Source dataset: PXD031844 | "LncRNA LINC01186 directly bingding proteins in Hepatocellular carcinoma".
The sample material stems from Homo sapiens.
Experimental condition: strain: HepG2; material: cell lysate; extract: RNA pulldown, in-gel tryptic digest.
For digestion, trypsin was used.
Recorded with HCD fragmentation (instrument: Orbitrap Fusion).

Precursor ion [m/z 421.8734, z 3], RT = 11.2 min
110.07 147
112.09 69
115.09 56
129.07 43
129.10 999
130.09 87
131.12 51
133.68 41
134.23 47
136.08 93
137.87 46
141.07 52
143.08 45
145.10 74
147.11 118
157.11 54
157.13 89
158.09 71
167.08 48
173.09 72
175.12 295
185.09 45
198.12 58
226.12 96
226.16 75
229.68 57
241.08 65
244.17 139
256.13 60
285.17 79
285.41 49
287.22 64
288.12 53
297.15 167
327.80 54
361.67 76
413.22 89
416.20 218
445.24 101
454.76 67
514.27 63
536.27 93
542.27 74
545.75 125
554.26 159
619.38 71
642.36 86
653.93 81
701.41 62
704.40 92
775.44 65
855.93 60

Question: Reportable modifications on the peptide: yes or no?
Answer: Negative.

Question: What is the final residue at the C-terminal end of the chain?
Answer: R (arginine).

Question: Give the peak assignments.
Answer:
175.12 y1 +R
297.15 y4^2 +MMR
361.67 y5^2 +E
554.26 y8^2 +QQE
285.17 b2 +RQ
413.22 b3 +Q
542.27 b4 +E
157.11 y1-H2O
158.09 y1-NH3
445.24 y3-NH3
545.75 y8-NH3^2
416.20 precursor-NH3^3
112.09 immonium R-NH3

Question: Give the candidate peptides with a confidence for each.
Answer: RQQEEMMRR
Probability: 99%
Next best: none close